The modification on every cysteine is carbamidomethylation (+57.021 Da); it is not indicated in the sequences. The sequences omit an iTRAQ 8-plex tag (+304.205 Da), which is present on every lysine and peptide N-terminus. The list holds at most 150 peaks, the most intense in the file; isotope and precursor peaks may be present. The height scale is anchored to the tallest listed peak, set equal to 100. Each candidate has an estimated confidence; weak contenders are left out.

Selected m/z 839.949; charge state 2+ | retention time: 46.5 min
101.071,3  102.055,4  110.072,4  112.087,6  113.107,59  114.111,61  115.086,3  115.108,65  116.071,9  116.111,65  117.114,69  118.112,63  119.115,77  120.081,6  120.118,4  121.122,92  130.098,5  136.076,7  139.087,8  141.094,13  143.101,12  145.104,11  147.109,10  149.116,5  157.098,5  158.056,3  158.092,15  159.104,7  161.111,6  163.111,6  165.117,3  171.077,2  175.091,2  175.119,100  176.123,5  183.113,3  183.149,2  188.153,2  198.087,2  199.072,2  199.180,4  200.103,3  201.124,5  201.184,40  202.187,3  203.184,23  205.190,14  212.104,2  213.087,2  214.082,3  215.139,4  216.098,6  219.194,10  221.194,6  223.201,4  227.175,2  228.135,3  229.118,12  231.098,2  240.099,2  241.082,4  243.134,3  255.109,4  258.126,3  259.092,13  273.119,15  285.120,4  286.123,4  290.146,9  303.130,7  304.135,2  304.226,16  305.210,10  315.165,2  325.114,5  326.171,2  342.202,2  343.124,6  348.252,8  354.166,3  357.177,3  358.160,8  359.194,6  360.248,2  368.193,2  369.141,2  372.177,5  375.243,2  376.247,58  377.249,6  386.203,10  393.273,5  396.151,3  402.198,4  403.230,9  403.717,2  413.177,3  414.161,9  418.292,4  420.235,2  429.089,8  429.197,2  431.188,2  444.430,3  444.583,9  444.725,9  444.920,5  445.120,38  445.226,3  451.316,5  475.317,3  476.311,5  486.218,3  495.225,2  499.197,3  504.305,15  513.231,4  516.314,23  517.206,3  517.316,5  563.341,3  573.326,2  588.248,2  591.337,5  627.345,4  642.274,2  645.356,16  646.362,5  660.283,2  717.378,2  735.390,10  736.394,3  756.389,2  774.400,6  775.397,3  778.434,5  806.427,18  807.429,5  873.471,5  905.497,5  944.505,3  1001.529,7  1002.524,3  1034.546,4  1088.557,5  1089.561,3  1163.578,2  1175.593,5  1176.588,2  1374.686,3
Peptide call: AQSSGAVEEILDR, confident
Modifications: only the fixed ones; Calculated monoisotopic mass: 1677.8840 Da; Matched intensity: 71%; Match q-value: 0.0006; Precursor neutral mass: 1677.883 Da; Order not shown by the fragments: none
Explained peaks: Q immonium (101.071); E immonium (102.055); R-NH3 immonium (112.087); reporter ion (113.107); reporter ion (114.111); reporter ion (115.108); reporter ion (116.111); reporter ion (117.114); reporter ion (118.112); reporter ion (119.115); reporter ion (120.118); reporter ion (121.122); y1-NH3 (158.092); y1 (175.119); y1 isotope (176.123); internal QS-H2O (198.087); internal IL-CO (199.180); internal VE-CO (201.124); internal EI-CO (215.139); internal QS (216.098); internal IL (227.175); internal GAV (228.135); internal VE (229.118); internal EE-CO (231.098); internal EE-H2O (241.082); internal EI (243.134); internal EE (259.092); y2-NH3 (273.119); internal QSS-H2O (285.120); y2 (290.146); internal QSS (303.130); internal QSS isotope (304.135); whole tag (305.210); internal SGAV (315.165); internal ILD (342.202); a1 (348.252); internal EEI-H2O (354.166); internal GAVE (357.177); internal VEE (358.160); internal EEI (372.177); b1 (376.247); b1 isotope (377.249); y3-NH3 (386.203); y3 (403.230); internal AVEE (429.197); a2 (476.311); b2 (504.305); y4 (516.314); y4 isotope (517.316); a3 (563.341); b3-H2O (573.326); b3 (591.337); y5-H2O (627.345); y5 (645.356); y5 isotope (646.362); b5-H2O (717.378); b5 (735.390); b5 isotope (736.394); y6-H2O (756.389); y6 (774.400); y6 isotope (775.397); a6 (778.434); b6 (806.427); b6 isotope (807.429); y7 (873.471); b7 (905.497); y8 (944.505); y9 (1001.529); y9 isotope (1002.524); b8 (1034.546); y10 (1088.557); y10 isotope (1089.561); b9 (1163.578); y11 (1175.593); y11 isotope (1176.588)

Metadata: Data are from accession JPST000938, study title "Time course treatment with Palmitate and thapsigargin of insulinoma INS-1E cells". Sample from Rattus rattus. Peptides were generated by digestion with trypsin. Fragmentation by HCD; spectra measured on LTQ Orbitrap Velos.